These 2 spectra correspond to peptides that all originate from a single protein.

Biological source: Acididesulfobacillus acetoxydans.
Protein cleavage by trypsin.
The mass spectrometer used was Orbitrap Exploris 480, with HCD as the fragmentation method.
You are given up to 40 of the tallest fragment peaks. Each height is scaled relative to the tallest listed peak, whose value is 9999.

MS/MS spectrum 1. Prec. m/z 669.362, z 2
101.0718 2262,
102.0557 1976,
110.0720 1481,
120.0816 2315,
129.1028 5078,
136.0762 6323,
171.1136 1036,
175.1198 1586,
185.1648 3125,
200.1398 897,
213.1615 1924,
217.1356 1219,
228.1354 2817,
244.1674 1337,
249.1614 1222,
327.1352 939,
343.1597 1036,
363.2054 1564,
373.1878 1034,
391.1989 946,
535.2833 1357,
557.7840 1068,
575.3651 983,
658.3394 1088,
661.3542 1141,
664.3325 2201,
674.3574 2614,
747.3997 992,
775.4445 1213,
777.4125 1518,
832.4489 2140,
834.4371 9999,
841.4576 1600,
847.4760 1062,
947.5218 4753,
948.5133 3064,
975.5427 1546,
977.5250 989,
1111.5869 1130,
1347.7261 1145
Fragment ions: 834.4371: y8, 136.0762: imm(Y), 947.5218: y9, 228.1354: b3, 664.3325: y6, 102.0557: imm(E), 175.1198: y1, 363.2054: a4, 777.4125: y7, 535.2833: y5, 171.1136: internal GL, 373.1878: b4-18, 391.1989: b4, 200.1398: a3
Candidates, best first:
- GGLYLGLESVSSR [0.99]

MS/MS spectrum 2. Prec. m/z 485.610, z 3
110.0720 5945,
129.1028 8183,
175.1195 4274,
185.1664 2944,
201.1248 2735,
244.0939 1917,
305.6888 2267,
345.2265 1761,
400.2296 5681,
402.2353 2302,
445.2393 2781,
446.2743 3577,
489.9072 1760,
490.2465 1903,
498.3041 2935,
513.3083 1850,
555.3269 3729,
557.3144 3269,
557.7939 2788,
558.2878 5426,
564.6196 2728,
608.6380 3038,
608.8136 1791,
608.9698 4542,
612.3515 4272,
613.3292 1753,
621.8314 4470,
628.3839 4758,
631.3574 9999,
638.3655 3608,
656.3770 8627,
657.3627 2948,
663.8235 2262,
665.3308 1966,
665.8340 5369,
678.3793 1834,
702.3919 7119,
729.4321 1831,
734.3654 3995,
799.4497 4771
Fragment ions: 631.3574: y6, 656.3770: b6, 702.3919: y7, 400.2296: y8^2+, 799.4497: y8, 628.3839: a6, 175.1195: y1, 555.3269: b5, 638.3655: b6-18, 446.2743: y4, 557.3144: y5-17, 498.3041: b4, 345.2265: y3
Candidates, best first:
- RVLEGTPAGQTVAR [0.99]

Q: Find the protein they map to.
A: Mitochondrial-processing peptidase subunit beta (DEACI_0968, A0A8S0W9E5).

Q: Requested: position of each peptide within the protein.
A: RVLEGTPAGQTVAR (214-227), GGLYLGLESVSSR (341-353).

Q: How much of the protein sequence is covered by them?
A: That is 27 of 422 residues, so 6%.